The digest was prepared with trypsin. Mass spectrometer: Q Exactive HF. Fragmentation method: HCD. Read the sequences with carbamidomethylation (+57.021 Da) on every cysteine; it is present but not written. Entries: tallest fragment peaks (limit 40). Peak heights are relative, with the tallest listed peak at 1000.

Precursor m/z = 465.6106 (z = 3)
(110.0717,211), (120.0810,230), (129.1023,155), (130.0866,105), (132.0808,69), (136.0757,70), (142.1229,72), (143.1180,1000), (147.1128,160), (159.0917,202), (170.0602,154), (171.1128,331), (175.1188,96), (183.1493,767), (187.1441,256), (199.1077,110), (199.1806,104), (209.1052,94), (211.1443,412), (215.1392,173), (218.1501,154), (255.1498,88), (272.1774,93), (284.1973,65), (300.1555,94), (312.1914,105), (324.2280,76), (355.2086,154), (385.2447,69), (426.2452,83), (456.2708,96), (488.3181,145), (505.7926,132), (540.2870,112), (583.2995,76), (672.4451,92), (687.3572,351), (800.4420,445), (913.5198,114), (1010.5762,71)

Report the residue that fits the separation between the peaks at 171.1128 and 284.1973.
A difference of 113.0845 is observed; it matches leucine or isoleucine (L/I), residue mass 113.0841.

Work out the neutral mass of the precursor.
1393.810 Da [(m/z − 1.00728) × 3].

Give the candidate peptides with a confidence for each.
GLITPIIFNAHAK 99%

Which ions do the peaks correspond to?
| m/z | ion |
|---|---|
| 147.1128 | y1 +K |
| 218.1501 | y2 +A |
| 355.2086 | y3 +H |
| 426.2452 | y4 +A |
| 540.2870 | y5 +N |
| 687.3572 | y6 +F |
| 800.4420 | y7 +I |
| 913.5198 | y8 +I |
| 1010.5762 | y9 +P |
| 505.7926 | y9^2+ |
| 171.1128 | b2 +GL |
| 284.1973 | b3 +I |
| 385.2447 | b4 +T |
| 129.1023 | y1-H2O |
| 130.0866 | y1-NH3 |
| 143.1180 | a2 |
| 183.1493 | internal PI-CO |
| 187.1441 | internal IT-CO |
| 199.1077 | internal TP |
| 209.1052 | internal AH |
| 211.1443 | internal PI |
| 215.1392 | internal IT |
| 312.1914 | internal ITP |
| 324.2280 | internal PII |
| 110.0717 | Imm-H |
| 120.0810 | Imm-F |

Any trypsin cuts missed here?
Missed cleavages: none.

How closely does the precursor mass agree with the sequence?
Referenced to the computed m/z of 465.6100, the error is +1.3 ppm.

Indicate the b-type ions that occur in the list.
b2, b3 and b4.